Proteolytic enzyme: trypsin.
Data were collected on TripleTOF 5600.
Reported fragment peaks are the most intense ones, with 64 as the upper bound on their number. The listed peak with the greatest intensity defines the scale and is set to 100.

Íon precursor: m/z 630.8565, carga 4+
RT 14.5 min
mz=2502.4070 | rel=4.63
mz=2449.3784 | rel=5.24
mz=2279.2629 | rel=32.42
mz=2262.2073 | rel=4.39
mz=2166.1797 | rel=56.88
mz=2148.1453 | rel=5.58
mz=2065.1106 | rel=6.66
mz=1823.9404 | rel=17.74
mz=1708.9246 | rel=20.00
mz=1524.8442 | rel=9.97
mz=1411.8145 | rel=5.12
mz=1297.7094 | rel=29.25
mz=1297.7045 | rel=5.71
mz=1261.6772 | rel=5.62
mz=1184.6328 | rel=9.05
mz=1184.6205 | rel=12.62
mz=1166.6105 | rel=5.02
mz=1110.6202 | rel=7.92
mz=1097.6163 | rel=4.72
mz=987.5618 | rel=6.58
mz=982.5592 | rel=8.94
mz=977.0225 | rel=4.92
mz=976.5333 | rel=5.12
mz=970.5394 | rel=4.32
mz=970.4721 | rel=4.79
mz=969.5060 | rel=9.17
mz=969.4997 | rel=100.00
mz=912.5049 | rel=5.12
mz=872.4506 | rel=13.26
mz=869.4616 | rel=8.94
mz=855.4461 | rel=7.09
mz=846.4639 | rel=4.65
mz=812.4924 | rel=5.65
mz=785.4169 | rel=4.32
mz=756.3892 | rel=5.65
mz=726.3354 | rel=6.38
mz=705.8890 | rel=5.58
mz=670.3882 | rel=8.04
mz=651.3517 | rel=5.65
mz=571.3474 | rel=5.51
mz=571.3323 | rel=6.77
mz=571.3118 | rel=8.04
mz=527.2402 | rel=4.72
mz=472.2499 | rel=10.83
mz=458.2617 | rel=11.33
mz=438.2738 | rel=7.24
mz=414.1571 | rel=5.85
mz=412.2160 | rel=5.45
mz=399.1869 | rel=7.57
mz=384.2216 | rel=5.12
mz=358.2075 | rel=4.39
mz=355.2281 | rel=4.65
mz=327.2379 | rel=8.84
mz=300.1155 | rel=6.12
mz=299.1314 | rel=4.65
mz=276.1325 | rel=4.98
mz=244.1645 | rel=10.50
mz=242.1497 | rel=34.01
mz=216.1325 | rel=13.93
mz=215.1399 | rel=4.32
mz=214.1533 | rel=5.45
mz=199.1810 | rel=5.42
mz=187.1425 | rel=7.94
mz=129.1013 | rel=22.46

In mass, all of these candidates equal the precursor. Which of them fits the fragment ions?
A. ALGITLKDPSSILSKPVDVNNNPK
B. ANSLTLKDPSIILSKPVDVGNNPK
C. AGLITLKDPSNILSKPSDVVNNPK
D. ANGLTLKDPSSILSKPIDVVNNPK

Answer: C

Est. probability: 99%
Identified fragments: 969.50 y9 | 2166.18 y20 | 242.15 b3 | 2279.26 y21 | 1297.71 y12 | 129.10 y1-H2O | 1708.92 y16 | 1823.94 y17 | 216.13 int. SK | 872.45 y8 | 458.26 int. TLKD | 472.25 y4 | 244.16 y2 | 1524.84 y14 | 1184.63 y11 | 327.24 a4 | 571.31 y5 | 670.39 y6 | 187.14 int. IT-CO | 1110.62 b11 | 399.19 int. PSDV | 438.27 b5-H2O | 2065.11 y19 | 651.35 y18+++ | 812.49 b8 | 705.89 y13++ | 2148.15 y20-H2O | 214.15 a3 | 412.22 int. PSNI | 2449.38 y23 | 976.53 y18++ | 1166.61 y11-H2O | 1097.62 y10 | 846.46 y16-NH3++ | 355.23 b4 | 2262.21 y21-NH3 | 358.21 y3 | 215.14 int. IT | 785.42 y7